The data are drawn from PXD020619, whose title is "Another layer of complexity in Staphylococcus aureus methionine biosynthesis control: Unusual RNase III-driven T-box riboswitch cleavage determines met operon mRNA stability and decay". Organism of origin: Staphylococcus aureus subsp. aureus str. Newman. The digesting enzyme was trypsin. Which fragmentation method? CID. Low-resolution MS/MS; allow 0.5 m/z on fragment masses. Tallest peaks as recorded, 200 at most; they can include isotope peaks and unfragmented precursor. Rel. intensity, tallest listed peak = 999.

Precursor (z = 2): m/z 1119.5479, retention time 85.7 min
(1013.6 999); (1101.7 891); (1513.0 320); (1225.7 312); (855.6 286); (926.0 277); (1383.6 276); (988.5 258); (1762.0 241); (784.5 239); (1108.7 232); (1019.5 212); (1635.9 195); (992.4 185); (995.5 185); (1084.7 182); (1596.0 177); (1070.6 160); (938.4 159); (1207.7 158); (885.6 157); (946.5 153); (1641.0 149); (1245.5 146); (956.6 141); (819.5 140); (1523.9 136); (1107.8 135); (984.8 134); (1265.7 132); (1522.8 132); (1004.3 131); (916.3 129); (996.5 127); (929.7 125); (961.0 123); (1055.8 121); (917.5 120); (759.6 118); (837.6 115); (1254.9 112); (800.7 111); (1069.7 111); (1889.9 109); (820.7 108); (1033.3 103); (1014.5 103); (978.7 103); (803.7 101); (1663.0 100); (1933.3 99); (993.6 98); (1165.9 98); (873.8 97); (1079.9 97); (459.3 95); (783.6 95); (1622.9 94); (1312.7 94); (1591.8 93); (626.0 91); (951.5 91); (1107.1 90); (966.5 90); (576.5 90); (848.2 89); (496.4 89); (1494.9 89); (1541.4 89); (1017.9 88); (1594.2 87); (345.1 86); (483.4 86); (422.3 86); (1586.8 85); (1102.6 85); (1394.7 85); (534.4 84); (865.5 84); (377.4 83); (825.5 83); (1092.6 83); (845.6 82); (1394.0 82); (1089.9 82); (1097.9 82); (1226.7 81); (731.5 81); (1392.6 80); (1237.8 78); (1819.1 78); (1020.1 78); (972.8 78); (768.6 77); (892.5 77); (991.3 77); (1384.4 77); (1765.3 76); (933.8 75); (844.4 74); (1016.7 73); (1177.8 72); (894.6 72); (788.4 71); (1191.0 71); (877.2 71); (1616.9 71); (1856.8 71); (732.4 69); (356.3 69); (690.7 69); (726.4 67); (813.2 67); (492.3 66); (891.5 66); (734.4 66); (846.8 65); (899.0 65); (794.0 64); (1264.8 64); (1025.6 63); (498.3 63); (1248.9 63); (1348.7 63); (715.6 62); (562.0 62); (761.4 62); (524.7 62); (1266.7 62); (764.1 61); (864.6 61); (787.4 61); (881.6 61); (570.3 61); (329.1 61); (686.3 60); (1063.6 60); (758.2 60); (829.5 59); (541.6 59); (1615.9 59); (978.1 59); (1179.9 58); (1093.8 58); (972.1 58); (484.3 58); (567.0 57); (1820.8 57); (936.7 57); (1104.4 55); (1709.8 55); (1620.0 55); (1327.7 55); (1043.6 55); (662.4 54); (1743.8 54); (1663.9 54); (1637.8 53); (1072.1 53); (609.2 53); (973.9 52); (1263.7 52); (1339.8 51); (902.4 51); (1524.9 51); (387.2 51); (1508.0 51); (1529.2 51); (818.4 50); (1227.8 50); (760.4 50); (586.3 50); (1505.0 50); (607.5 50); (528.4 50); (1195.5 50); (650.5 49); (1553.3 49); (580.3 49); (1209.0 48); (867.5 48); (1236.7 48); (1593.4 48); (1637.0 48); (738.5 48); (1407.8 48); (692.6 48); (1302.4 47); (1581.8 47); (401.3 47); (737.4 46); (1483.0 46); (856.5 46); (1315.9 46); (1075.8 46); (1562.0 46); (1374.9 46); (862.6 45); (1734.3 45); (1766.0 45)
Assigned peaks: 576.5 -> y5, 784.5 -> y7, 956.6 -> y9, 1013.6 -> y10, 1254.9 -> y12, 1513.0 -> y14, 1641.0 -> y15, 726.4 -> b6, 1225.7 -> b10, 1591.8 -> b14, 1663.0 -> b15, 1762.0 -> b16, 1889.9 -> b17, 459.3 -> y4-H2O, 1108.7 -> y11-H2O, 1236.7 -> y12-H2O, 1237.8 -> y12-NH3, 1494.9 -> y14-H2O, 1622.9 -> y15-H2O, 580.3 -> b5-H2O, 966.5 -> b8-H2O, 1207.7 -> b10-H2O, 1265.7 -> b11-NH3, 1084.7 -> a9, 837.6 -> y8-H2O or b7-H2O, 855.6 -> y8 or b7, 1014.5 -> y10 M+1, 1226.7 -> b10 M+1, 1266.7 -> b11-NH3 M+1, 1663.9 -> b15 M+1
First choice: SLYSFQEEQLGTAHAVQMAK
Est. probability: 99%
Alternatives: none found
Mods: none
Calculated monoisotopic mass: 2237.0787 Da
Mass error: +1.2 ppm
Matched intensity: 25%
Bond coverage: 10 of 19
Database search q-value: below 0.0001
Organism: Staphylococcus aureus